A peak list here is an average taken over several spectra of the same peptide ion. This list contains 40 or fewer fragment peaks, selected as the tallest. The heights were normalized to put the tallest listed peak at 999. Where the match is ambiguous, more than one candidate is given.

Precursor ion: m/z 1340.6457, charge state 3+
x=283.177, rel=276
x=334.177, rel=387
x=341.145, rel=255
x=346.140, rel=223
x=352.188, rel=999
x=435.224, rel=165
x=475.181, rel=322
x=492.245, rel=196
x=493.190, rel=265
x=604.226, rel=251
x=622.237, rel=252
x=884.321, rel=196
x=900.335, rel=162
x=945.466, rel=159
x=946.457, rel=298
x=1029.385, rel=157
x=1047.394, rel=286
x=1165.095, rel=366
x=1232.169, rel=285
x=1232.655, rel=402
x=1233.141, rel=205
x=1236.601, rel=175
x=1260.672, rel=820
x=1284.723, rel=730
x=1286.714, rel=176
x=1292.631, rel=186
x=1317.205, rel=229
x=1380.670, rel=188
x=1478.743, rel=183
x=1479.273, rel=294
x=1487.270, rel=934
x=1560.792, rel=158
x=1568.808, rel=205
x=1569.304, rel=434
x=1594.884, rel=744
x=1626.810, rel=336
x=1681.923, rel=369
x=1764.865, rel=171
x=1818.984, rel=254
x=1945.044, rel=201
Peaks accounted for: PNE internal 341.145, b(3)-H2O 346.140, b(4)-H2O 475.181, b(4) 493.190, b(5)-H2O 604.226, b(5) 622.237, b(7) 884.321, b(8)-H2O 1029.385, b(8) 1047.394, y(22)²⁺ 1232.169, y(22)²⁺+i 1232.655, y(22)²⁺+2i 1233.141, y(23)²⁺ 1260.672, y(11) 1284.723, y(24)²⁺ 1317.205, y(27)-NH3²⁺ 1478.743, y(27)²⁺ 1487.270, y(28)²⁺ 1568.808, y(28)²⁺+i 1569.304, y(14) 1594.884, y(15) 1681.923, y(16) 1818.984
Rank 1: ESFEEFDYPNEIGPGVYDIHSPNVPSVEWIEALLK
Conf.: high, 90%
PTMs: none
Elemental formula: C186H267N41O59
Calculated mass: 4018.9153 Da
Bond coverage: 11 of 34
Protein match: 5-methyltetrahydropteroyltriglutamate--homocysteine methyltransferase (metE, P25665)
Protein positions: 675-709
Order not shown by the fragments: E1-E4, F6-D7, P9-E11, P14-I19, P22-V24, P25-K35

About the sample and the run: This one is from Escherichia coli. Fragmented using HCD.